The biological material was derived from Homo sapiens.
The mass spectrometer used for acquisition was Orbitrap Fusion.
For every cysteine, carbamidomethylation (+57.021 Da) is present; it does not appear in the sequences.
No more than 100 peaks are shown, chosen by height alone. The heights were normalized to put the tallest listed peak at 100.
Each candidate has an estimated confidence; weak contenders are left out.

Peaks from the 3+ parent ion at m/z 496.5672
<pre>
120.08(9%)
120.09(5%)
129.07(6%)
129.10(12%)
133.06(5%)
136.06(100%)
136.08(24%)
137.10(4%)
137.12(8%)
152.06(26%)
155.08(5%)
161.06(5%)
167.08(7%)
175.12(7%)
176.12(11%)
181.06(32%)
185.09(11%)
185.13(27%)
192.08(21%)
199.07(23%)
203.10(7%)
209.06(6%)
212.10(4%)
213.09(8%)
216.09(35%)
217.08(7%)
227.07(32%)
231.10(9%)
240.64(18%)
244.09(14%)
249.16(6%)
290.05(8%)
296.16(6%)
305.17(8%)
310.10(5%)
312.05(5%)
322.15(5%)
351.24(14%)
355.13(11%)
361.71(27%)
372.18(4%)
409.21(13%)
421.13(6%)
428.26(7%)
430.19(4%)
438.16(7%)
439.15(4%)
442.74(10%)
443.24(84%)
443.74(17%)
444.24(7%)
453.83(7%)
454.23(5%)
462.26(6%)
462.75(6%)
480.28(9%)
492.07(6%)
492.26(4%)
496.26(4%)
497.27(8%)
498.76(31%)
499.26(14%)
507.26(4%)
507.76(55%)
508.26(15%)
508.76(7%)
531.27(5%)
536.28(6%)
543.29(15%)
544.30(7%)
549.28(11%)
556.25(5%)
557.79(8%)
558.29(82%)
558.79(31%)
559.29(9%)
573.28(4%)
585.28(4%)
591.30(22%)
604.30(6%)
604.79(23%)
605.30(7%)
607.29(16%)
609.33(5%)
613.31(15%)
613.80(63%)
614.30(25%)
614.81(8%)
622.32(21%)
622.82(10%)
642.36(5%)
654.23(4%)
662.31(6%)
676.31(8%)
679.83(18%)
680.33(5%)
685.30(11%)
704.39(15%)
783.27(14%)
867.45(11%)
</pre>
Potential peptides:
1) EDQTEYLEER(+10.01)R(+10.01), 99%
Molecular formula: C48[13C]12H94N10[15N]8O25; Intensity explained: 54%; Residues the ladder does not order: none
Ion assignments:
m/z 185.13: y1
m/z 351.24: y2
m/z 176.12: y2++
m/z 480.28: y3
m/z 240.64: y3++
m/z 609.33: y4
m/z 305.17: y4++
m/z 361.71: y5++
m/z 443.24: y6++
m/z 507.76: y7++
m/z 558.29: y8++
m/z 622.32: y9++
m/z 679.83: y10++
m/z 296.16: y4-H2O++
m/z 867.45: y6-H2O
m/z 498.76: y7-H2O++
m/z 549.28: y8-H2O++
m/z 613.31: y9-H2O++
m/z 613.80: y9-NH3++
m/z 227.07: b2-H2O
m/z 355.13: b3-H2O
m/z 217.08: a2
m/z 203.10: TE-CO internal
m/z 213.09: TE-H2O internal
m/z 231.10: TE internal
m/z 244.09: DQ internal
m/z 372.18: LEE internal
m/z 136.08: immonium Y
m/z 443.74: y6++ isotope
m/z 444.24: y6++ 2nd isotope
m/z 499.26: y7-H2O++ isotope
m/z 508.26: y7++ isotope
m/z 508.76: y7++ 2nd isotope
m/z 558.79: y8++ isotope
m/z 559.29: y8++ 2nd isotope
m/z 614.30: y9-NH3++ isotope
m/z 614.81: y9-NH3++ 2nd isotope
m/z 622.82: y9++ isotope
m/z 680.33: y10++ isotope